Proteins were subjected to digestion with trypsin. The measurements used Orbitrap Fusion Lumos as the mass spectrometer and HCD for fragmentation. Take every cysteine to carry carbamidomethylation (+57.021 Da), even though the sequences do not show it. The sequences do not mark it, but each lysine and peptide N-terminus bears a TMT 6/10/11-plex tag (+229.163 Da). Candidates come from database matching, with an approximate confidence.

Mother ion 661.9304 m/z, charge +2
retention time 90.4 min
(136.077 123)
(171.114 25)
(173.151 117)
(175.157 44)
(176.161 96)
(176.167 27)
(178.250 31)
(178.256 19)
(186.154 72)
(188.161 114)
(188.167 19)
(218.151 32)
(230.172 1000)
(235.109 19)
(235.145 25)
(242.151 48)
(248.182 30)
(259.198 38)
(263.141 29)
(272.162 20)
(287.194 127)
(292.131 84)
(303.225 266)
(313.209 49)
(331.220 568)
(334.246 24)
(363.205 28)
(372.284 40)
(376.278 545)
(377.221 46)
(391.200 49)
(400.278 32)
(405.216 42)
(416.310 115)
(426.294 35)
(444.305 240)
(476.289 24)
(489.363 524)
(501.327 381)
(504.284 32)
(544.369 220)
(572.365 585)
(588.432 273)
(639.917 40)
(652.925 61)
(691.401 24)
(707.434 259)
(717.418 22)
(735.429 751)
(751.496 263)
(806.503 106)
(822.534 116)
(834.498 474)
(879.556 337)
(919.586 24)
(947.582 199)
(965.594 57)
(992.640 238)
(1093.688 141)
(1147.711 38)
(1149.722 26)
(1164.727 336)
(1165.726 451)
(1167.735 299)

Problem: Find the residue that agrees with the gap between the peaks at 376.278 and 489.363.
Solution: Taking the difference yields 113.085, in agreement with leucine or isoleucine (L/I), residue mass 113.084.

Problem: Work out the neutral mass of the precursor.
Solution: By the relation M = (m/z − 1.00728) × 2, M is 1321.846 Da.

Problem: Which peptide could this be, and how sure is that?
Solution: TLGAYVLK, probability 0.99

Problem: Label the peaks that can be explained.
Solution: 376.278 -> y1, 489.363 -> y2, 588.432 -> y3, 751.496 -> y4, 822.534 -> y5, 879.556 -> y6, 992.640 -> y7, 331.220 -> b1, 444.305 -> b2, 501.327 -> b3, 572.365 -> b4, 735.429 -> b5, 834.498 -> b6, 947.582 -> b7, 426.294 -> b2-18, 717.418 -> b5-18, 303.225 -> a1, 416.310 -> a2, 544.369 -> a4, 707.434 -> a5, 806.503 -> a6, 919.586 -> a7, 652.925 -> p-18(2+), 171.114 -> LG internal, 235.109 -> AY internal, 235.145 -> YV-28 internal, 242.151 -> LGA internal, 263.141 -> YV internal, 292.131 -> GAY internal, 391.200 -> GAYV internal, 405.216 -> LGAY internal, 136.077 -> Imm-Y, 230.172 -> tag ion

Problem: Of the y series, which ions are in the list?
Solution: y1, y2, y3, y4, y5, y6 and y7.

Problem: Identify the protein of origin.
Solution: Diguanylate cyclase (Dhaf_3290, B8G2F8), residues 114 to 121.